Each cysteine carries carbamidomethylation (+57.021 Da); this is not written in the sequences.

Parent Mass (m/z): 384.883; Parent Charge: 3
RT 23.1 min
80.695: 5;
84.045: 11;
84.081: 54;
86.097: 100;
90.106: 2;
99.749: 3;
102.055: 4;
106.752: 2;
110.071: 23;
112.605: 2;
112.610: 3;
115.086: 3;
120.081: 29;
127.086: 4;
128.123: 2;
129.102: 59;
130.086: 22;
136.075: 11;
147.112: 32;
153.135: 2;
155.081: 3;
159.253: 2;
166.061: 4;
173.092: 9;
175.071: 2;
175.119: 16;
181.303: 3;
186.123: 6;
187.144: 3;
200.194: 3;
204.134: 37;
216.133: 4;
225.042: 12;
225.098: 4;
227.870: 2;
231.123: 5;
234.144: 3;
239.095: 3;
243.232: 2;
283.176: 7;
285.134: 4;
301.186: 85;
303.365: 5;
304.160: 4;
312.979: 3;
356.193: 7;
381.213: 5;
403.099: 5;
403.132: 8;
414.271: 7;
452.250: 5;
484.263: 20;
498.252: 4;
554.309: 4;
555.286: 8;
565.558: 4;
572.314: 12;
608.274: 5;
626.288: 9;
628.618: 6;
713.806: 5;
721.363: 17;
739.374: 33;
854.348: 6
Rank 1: SKHSGELLPGK - 0.99
Calculated mass: 1151.6299 Da
Share of listed intensity explained: 68%
Backbone bonds with an ion: 6 of 10
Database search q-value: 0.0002
From protein: DUF3421 domain-containing protein (A0A3Q0KSA4)
Position in protein: 37-47
Residues whose order the peaks leave open: S1-K2, H3-E6
Marked peaks:
imm. E-H2O	84.045
imm. K-NH3	84.081
imm. L/I	86.097
imm. E	102.055
imm. H	110.071
internal PG-CO	127.086
y(1)-H2O	129.102
y(1)-NH3	130.086
y(1)	147.112
internal PG	155.081
y(2)-H2O	186.123
y(2)	204.134
b(2)	216.133
internal HS	225.098
y(3)-H2O	283.176
y(3)	301.186
y(4)	414.271
b(6)-H2O	608.274
b(6)	626.288
b(7)-H2O	721.363
b(7)	739.374

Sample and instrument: Sample source (organism): Schistosoma mansoni. Conditions of this sample: material: esophageal fragment of adult worm; time: adult, 45 days after mouse infection. Digestion: trypsin. Instrument used: Q Exactive HF.